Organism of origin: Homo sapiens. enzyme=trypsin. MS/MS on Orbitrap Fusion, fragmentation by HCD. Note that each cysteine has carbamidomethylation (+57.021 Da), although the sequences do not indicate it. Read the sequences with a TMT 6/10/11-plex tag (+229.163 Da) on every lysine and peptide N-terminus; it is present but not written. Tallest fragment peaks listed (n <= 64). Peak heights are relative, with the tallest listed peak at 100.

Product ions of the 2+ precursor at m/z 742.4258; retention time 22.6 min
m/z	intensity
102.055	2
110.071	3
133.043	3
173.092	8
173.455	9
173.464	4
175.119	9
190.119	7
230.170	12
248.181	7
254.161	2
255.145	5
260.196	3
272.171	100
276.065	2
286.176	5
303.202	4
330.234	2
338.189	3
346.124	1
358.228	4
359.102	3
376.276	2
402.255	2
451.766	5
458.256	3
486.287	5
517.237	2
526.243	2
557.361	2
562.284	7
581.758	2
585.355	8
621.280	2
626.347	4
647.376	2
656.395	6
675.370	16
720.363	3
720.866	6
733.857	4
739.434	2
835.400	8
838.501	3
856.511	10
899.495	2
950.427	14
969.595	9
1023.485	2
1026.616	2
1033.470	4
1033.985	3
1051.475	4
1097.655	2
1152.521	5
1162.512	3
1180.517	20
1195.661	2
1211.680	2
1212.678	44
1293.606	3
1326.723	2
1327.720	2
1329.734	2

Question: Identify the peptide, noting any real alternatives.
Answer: QQVASLIGADPR - 0.99

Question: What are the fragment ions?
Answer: 175.119: y1, 230.170: whole tag, 254.161: y2-H2O, 255.145: y2-NH3, 272.171: y2, 330.234: a1, 358.228: b1, 486.287: b2, 557.361: a3, 585.355: b3, 656.395: b4, 838.501: b6-H2O, 856.511: b6, 899.495: y9, 969.595: b7, 1026.616: b8, 1097.655: b9, 1195.661: b10-NH3, 1212.678: b10

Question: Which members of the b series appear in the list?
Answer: b1, b2, b3, b4, b6, b7, b8, b9 and b10.

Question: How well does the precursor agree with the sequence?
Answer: Calculation gives m/z 742.4251, hence an error of +0.9 ppm.